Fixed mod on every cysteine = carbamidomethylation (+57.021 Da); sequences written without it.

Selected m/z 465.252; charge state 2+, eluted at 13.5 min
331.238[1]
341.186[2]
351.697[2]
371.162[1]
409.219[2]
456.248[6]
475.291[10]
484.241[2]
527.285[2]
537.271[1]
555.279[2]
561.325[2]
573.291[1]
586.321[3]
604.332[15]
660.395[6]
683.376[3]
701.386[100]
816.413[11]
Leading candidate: LDPESGLAK
P(correct): 0.99
Not ruled out: none
Elemental formula: C40H68N10O15 | Matched intensity: 89% | Backbone bonds with an ion: 5 of 8 | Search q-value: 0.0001 | Source protein: NADH dehydrogenase [ubiquinone] 1 beta subcomplex subunit 9 (AM587_10011975, W2MNY8) | Protein's organism: Phytophthora nicotianae | Order not fixed by the main ion series: S5-G6, L7-K9
Labelled peaks:
y7: 701.39
y6: 604.33
y8: 816.41
y5: 475.29
precursor-H2O^2: 456.25
y6-H2O: 586.32
y7-H2O: 683.38
internal PESGL: 484.24
internal PESGLA: 555.28
y3: 331.24

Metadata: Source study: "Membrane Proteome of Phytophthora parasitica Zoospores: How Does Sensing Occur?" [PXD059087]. The origin of the sample is Phytophthora nicotianae. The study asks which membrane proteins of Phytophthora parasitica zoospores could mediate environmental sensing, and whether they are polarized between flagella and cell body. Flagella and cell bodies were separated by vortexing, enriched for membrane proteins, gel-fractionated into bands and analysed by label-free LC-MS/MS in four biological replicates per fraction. Sample details: material: zoospore flagella membrane fraction; time: zoospore stage; medium: V8 liquid medium, then 2% water agar for 7 days, zoospores released in water; extract: membrane-enriched (Mem-PER), SDS-PAGE gel band in-gel tryptic digest. The peptides come from proteins digested with trypsin. MS instrument: timsTOF Pro.